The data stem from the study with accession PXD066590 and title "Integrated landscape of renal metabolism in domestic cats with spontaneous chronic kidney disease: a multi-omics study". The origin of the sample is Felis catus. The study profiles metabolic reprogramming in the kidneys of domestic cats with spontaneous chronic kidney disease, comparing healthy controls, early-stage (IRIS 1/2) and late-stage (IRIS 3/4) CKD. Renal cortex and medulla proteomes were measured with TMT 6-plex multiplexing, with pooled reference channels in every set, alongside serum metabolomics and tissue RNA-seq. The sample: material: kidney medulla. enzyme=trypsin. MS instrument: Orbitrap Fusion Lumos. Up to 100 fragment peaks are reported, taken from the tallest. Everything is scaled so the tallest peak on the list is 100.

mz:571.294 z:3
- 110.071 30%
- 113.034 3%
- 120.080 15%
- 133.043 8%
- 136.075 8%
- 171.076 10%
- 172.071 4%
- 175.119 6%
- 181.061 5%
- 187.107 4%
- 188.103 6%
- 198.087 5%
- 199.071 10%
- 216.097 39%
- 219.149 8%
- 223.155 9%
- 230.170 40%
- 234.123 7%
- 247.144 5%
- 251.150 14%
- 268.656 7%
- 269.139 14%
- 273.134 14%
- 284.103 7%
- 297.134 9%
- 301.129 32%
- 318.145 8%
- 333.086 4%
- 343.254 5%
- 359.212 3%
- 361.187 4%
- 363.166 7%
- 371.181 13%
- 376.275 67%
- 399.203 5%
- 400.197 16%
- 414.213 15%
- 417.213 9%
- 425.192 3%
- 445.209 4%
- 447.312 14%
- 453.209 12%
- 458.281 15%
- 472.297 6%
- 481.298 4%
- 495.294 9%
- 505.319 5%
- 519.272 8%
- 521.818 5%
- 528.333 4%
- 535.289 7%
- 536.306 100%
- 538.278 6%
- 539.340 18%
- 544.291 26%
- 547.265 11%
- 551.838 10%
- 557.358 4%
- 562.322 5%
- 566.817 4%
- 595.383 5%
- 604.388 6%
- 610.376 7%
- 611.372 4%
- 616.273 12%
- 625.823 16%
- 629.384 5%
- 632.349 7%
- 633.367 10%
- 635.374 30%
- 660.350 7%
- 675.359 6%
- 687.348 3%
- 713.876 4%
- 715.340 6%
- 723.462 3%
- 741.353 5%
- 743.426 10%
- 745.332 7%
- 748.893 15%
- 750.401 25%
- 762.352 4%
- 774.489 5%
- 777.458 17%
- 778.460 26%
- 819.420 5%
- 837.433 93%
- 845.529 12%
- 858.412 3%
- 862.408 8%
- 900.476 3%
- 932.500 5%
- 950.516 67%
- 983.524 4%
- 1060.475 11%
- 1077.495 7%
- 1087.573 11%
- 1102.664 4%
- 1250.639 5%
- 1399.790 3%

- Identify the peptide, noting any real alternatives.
  1) TNFVYHLSDVC[Carbamidomethyl]K[TMT6plex] (prob. 0.99)

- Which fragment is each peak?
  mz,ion
376.275,y1
536.306,y2
268.656,y2²⁺
635.374,y3
750.401,y4
837.433,y5
950.516,y6
1087.573,y7
544.291,y7²⁺
1250.639,y8
625.823,y8²⁺
675.359,y9²⁺
748.893,y10²⁺
216.097,b2
363.166,b3
762.352,b6
1077.495,b9
819.420,y5-H2O
932.500,y6-H2O
535.289,y7-H2O²⁺
198.087,b2-H2O
199.071,b2-NH3
445.209,b4-NH3
745.332,b6-NH3
858.412,b7-NH3
1060.475,b9-NH3
188.103,a2
219.149,internal-FV-CO
223.155,internal-HL-CO
247.144,internal-FV
251.150,internal-HL
273.134,internal-YH-CO
301.129,internal-YH
361.187,internal-NFV
400.197,internal-VYH
414.213,internal-YHL
453.209,internal-HLSD
547.265,internal-FVYH
110.071,H immonium
120.080,F immonium
133.043,C(cam) immonium
136.075,Y immonium
230.170,cleaved tag

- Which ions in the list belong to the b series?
  b2, b3, b6 and b9.

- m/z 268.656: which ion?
  The ion y2²⁺ gives the peak at m/z 268.656; it corresponds to the last 2 residues (CK), charge 2+.

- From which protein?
  Joining chain of multimeric IgA and IgM (AK6, A0ABI7X8W1), residues 151 to 162.